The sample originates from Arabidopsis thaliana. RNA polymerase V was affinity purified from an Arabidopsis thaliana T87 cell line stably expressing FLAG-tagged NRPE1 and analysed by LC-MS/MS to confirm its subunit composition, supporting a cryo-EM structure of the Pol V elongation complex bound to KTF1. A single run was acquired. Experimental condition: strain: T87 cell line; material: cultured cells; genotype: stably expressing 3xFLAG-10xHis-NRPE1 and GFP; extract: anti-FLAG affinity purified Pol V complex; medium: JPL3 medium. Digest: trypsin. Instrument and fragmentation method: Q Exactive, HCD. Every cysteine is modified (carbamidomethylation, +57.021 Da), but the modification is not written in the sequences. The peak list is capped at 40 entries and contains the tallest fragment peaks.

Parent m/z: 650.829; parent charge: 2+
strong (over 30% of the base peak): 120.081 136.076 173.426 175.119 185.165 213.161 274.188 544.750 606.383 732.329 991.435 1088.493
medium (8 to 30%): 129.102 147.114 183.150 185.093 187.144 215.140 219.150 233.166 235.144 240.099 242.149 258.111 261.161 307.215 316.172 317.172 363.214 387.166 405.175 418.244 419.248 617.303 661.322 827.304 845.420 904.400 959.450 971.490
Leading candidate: LVENLDNNDVR
Estimated probability: 0.99
Monoisotopic mass: 1299.6419 Da
Explained intensity: 38%
Cleavages seen: 7 of 10
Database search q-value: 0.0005
Neutral mass: 1299.643 Da
Order not shown by the fragments: L1-V2, N7-D9
Labelled peaks: 175.12 is y(1) | 185.17 is a(2) | 213.16 is b(2) | 274.19 is y(2) | 544.75 is y(9)^2 | 617.30 is y(5) | 732.33 is y(6) | 845.42 is y(7) | 959.45 is y(8) | 1088.49 is y(9)